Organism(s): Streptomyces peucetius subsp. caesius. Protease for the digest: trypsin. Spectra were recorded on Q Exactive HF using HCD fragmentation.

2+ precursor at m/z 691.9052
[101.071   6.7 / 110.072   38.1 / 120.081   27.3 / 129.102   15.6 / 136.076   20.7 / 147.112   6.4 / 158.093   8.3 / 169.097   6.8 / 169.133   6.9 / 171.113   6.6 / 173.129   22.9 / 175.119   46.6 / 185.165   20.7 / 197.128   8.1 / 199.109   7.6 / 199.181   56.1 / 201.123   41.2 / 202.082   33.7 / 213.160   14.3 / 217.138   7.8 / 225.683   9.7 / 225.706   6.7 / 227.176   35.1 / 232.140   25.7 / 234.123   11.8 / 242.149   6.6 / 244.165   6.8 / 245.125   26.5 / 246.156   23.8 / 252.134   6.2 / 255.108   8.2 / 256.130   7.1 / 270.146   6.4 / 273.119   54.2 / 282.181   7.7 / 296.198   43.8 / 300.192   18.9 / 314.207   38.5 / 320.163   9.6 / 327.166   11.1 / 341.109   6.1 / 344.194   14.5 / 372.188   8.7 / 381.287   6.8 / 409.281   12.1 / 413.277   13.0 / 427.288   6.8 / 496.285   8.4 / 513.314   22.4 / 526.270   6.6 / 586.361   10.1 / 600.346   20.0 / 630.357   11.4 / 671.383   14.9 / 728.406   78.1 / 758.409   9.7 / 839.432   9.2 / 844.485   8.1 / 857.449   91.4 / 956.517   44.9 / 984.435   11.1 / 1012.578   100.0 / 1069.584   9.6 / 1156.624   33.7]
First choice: LISLVEGASPQLR
Conf.: near certain, 99%
Calculated monoisotopic mass: 1381.7929 Da
Precursor error: +2.1 ppm
Bonds covered: 9 of 12
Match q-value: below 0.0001
Protein: Methylmalonyl Co-A mutase-associated GTPase MeaB (meaB, A0ABY6II47)
Residues: 22-34
Precursor neutral mass: 1381.796 Da
Ions assigned: Imm-Q (101.071) | y1-NH3 (158.093) | internal-IS-CO (173.129) | y1 (175.119) | internal-LV-CO (185.165) | a2 (199.181) | internal-IS (201.123) | internal-LV (213.160) | b2 (227.176) | internal-QL (242.149) | internal-ASP (256.130) | internal-SLV-H2O (282.181) | b3-H2O (296.198) | internal-SLV (300.192) | b3 (314.207) | b4-H2O (409.281) | internal-ISLV (413.277) | b4 (427.288) | y4-NH3 (496.285) | y4 (513.314) | y5 (600.346) | y6 (671.383) | y7 (728.406) | y8-H2O (839.432) | y8 (857.449) | y9 (956.517) | y11 (1156.624)